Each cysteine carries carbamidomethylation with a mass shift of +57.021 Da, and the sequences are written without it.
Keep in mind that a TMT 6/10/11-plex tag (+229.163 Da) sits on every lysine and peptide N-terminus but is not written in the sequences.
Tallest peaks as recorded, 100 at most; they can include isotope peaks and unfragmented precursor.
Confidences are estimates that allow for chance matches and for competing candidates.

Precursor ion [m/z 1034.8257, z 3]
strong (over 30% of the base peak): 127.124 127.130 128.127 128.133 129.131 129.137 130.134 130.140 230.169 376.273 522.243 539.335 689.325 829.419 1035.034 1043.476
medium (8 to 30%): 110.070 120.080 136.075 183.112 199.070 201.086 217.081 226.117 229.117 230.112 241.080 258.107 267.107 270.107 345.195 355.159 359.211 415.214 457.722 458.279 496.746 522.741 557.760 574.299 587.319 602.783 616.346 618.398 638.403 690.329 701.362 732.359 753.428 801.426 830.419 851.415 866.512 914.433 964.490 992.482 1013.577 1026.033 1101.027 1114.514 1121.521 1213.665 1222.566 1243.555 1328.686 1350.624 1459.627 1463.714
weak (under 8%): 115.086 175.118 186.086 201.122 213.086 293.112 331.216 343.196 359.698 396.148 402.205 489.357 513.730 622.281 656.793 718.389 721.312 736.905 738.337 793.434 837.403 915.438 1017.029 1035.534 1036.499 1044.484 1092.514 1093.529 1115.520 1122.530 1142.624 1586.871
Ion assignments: y1+ +K = 376.27, y2+ +Y = 539.34, y3+ +V = 638.40, y4+ +D = 753.43, y5+ +L = 866.51, y6+ +F = 1013.58, y7+ +E = 1142.62, y8+ +A = 1213.67, y9+ +D = 1328.69, b1+ +T = 331.22, b3+ +EN = 574.30, b4+ +D = 689.33, b6+ +PQ = 914.43, b7+ +E = 1043.48, b8+ +A = 1114.51, b9+ +E = 1243.56, b11+ +SE = 1459.63, int PQE = 355.16, immonium F = 120.08, immonium Y = 136.08, whole tag = 230.17, reporter = 127.12, reporter = 127.13, reporter = 128.13, reporter = 128.13, reporter = 129.13, reporter = 129.14, reporter = 130.13, reporter = 130.14, b4+ 13C = 690.33, b6+ 13C = 915.44, b7+ 13C = 1044.48, b8+ 13C = 1115.52
Putative peptide: TENDPQEAESEMALDAEFLDVYK [99%]
PTMs: only the fixed ones
Intensity explained: 51%
Bonds covered: 17 of 22
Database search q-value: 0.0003
Neutral mass: 3101.455 Da
Residues the ladder does not order: E2-N3, P5-Q6, S10-E11, M12-L14

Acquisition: The protein sample was treated with trypsin for digestion. Ions fragmented via HCD.